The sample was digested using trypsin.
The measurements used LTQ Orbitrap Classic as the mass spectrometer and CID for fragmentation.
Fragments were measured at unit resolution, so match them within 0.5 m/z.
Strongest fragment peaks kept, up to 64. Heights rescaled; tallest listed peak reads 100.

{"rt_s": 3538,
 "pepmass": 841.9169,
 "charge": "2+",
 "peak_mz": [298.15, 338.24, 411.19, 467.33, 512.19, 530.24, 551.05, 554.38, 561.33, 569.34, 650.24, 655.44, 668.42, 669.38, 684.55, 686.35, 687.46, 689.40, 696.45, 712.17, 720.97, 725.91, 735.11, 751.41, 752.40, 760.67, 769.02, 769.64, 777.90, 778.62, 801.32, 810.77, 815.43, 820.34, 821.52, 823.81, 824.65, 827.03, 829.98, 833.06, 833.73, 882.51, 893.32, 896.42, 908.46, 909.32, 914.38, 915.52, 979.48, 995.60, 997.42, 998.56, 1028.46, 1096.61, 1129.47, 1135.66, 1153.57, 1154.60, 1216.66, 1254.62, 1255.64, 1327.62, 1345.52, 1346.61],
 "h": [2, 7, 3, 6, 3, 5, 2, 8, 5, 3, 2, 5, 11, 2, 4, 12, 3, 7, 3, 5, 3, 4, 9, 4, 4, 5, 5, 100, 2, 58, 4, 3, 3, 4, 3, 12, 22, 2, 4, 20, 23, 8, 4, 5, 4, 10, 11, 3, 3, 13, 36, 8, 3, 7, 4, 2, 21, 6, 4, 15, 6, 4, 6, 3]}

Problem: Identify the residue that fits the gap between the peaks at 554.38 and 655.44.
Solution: Difference 101.06, in line with threonine (T) (residue mass 101.05).

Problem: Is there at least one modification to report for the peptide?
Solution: None to report.

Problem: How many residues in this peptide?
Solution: It contains 15 residues.

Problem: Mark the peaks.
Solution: y6 = 769.64, y8 = 997.42, y10 = 1153.57, prec-H2O 2+ = 833.06, y11 = 1254.62, b7 = 686.35, b9 = 914.38, b7-H2O = 668.42, y13 2+ = 735.11, y8 13C = 998.56, y7 = 882.51, y4 = 554.38, y2 = 338.24, y9 = 1096.61, y3 = 467.33, b13 = 1345.52, y10 13C = 1154.60, y11 13C = 1255.64, y5 = 655.44, b9-H2O = 896.42, b5 = 530.24, b12 = 1216.66, b11 = 1129.47, y6-H2O = 751.41, b8 = 801.32, y12 2+ = 684.55, b13-H2O = 1327.62, b4-H2O = 411.19, b13 13C = 1346.61, b7 13C = 687.46, b6-H2O = 569.34, y8-H2O = 979.48, b10 = 1028.46, b9 13C = 915.52, b5-H2O = 512.19, b7-H2O 13C = 669.38, y10-H2O = 1135.66, b3-H2O = 298.15

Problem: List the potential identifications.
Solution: DVTLTGVDINTSEYR
Confidence in the match: firm, 99%